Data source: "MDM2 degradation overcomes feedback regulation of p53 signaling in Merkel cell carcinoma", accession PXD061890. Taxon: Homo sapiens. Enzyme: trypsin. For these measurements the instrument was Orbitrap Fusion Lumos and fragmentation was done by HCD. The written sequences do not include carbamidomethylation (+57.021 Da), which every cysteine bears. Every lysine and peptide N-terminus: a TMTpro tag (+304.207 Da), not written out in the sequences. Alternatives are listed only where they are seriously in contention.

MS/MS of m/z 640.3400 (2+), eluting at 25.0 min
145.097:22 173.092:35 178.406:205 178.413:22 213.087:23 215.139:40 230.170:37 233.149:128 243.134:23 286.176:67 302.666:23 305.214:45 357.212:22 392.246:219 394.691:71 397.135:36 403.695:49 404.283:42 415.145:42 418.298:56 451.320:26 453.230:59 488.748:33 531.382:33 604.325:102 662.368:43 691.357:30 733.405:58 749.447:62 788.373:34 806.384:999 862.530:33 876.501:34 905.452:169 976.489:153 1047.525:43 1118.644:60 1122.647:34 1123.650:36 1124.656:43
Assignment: SPDSDVAATL, 99%
Molecular formula: C48[13C]7H91N11[15N]2O21 | Mass error: +2.1 ppm | Matched intensity: 66% | Bonds covered: 7 of 9 | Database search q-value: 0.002 | Measured neutral mass: 1278.665 Da | Specificity: one end was not made by the enzyme
Fragment assignments:
| m/z | ion |
|---|---|
| 233.15 | y_2+ |
| 392.25 | b_1+ |
| 604.33 | b_3+ |
| 691.36 | b_4+ |
| 806.38 | b_5+ |
| 905.45 | b_6+ |
| 976.49 | b_7+ |
| 1047.53 | b_8+ |
| 215.14 | y_2-H2O+ |
| 286.18 | y_3-H2O+ |
| 357.21 | y_4-H2O+ |
| 788.37 | b_5-H2O+ |
| 145.10 | internal AT-CO |
| 173.09 | internal AT |
| 213.09 | internal PD |
| 415.15 | internal PDSD |
| 305.21 | intact tag |